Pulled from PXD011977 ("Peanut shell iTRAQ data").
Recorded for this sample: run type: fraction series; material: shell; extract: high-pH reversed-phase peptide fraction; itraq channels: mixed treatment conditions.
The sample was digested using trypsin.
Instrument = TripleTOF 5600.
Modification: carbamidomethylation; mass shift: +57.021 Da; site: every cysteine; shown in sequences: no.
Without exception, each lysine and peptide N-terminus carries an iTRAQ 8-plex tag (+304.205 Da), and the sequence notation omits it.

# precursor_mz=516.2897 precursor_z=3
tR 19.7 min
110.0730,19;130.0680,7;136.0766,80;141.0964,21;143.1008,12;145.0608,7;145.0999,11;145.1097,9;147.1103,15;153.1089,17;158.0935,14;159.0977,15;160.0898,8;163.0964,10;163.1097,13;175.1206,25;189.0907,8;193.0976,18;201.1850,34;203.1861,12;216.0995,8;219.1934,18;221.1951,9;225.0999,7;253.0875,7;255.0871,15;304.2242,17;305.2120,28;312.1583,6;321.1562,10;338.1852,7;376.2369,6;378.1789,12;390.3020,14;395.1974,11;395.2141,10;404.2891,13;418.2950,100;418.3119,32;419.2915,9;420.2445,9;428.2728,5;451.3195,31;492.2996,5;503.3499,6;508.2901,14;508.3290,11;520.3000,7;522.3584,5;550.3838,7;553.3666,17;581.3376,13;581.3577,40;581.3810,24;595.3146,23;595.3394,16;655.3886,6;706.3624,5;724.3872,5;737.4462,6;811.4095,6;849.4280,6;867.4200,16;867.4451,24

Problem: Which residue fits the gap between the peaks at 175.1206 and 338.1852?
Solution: The match is tyrosine (Y): gap 163.0646, residue mass 163.0633.

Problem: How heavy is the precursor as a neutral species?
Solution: First m/z − 1.00728, then × 3: 1545.847 Da.

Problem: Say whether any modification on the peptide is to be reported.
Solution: The answer is no.

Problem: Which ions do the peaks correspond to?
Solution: y1+ +R (175.1206) | y2+ +Y (338.1852) | y3+ +G (395.1974) | y4+ +L (508.2901) | y5+ +S (595.3146) | y8+ +GSQ (867.4200) | b1+ +L (418.2950) | b2+ +Y (581.3577) | b4+ +VG (737.4462) | y1-NH3+ (158.0935) | y2-NH3+ (321.1562) | y3-NH3+ (378.1789) | y6-NH3+ (706.3624) | y8-H2O+ (849.4280) | a1+ (390.3020) | a2+ (553.3666) | imm Y (136.0766) | whole tag (305.2120)

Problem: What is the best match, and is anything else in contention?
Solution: {"LYVGSQSLGYR": "99%"}

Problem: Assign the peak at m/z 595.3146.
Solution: At m/z 595.3146: y5+, corresponding to the last 5 residues (SLGYR), charge 1+.

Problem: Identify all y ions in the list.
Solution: y1, y2, y3, y4, y5 and y8.